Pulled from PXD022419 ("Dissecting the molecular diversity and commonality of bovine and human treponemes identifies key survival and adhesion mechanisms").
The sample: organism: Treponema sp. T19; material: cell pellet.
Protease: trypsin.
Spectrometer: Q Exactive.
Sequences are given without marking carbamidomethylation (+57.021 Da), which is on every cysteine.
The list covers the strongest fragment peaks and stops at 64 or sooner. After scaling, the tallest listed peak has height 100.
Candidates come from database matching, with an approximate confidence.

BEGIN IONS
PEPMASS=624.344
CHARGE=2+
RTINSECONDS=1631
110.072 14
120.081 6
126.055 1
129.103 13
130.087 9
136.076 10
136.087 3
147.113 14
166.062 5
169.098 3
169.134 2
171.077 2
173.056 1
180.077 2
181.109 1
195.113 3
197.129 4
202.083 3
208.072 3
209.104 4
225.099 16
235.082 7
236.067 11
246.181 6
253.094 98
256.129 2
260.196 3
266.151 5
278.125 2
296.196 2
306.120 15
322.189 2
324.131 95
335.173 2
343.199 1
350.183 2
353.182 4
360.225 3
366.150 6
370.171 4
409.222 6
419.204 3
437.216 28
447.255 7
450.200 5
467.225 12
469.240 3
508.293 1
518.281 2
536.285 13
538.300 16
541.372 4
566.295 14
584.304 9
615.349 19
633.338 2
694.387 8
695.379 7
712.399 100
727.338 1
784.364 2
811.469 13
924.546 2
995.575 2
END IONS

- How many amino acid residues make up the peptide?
  The peptide is 12 residues long.

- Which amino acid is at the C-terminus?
  The residue is lysine (K).

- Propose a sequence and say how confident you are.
  DHAIVPPASNVK 0.99

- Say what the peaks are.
  y7 712.399 | b2 253.094 | b3 324.131 | b4 437.216 | y6 615.349 | a2 225.099 | b3-18 306.120 | int PPASNV 566.295 | y1 147.113 | Imm-H 110.072 | b5 536.285 | y1-18 129.103 | y8 811.469 | int PPASN 467.225 | y1-17 130.087 | y7-18 694.387 | b2-18 235.082 | y7-17 695.379 | y4 447.255 | a4 409.222 | y2 246.181 | int PPA 266.151 | int VP 197.129 | int HA 209.104 | int PPAS 353.182 | int PASN 370.171 | y3 360.225 | int SN 202.083 | b4-18 419.204 | int PA 169.098 | int PASNV 469.240 | int PP 195.113 | b6 633.338 | int VP-28 169.134 | y9 924.546 | int PAS 256.129 | int HAI 322.189 | int HA-28 181.109 | a5 508.293 | y3-17 343.199

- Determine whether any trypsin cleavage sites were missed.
  No.

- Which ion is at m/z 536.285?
  m/z 536.285 = b5; the first 5 residues (DHAIV), charge 1+.